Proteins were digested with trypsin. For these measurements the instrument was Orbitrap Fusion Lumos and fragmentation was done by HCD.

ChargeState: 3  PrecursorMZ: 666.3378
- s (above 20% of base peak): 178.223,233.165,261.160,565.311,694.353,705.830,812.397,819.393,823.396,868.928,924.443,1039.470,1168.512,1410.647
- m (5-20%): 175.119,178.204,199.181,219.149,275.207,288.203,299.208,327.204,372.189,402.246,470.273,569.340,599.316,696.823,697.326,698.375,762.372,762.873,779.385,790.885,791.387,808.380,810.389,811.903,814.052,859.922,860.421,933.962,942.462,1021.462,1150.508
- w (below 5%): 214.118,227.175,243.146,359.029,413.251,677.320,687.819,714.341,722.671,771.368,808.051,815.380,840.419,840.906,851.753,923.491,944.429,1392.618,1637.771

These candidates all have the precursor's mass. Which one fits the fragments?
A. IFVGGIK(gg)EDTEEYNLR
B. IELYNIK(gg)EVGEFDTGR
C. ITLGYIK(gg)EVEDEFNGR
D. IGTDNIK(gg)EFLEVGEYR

Answer: A (IFVGGIK(gg)EDTEEYNLR). Matched b and y fragment ions: 18 for A, 2 for B, 2 for C and 2 for D.

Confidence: confident
Assigned peaks: y1 = 175.119, y2 = 288.203, y3 = 402.246, y4 = 565.311, y5 = 694.353, y6 = 823.396, y7 = 924.443, y8 = 1039.470, y9 = 1168.512, y10 = 1410.647, y10²⁺ = 705.830, y11²⁺ = 762.372, y12²⁺ = 790.885, y13 = 1637.771, y13²⁺ = 819.393, y14²⁺ = 868.928, y15²⁺ = 942.462, b2 = 261.160, y5-NH3 = 677.320, y8-H2O = 1021.462, y9-H2O = 1150.508, y10-H2O²⁺ = 696.823, y13-H2O²⁺ = 810.389, y14-H2O²⁺ = 859.922, y14-NH3²⁺ = 860.421, b6-H2O = 569.340, a2 = 233.165, int VGG = 214.118, int VGGI = 327.204, int K(gg)E = 372.189, int GIK(gg) = 413.251, int GGIK(gg) = 470.273, y10-H2O²⁺ iso1 = 697.326, y11²⁺ iso1 = 762.873, y12²⁺ iso1 = 791.387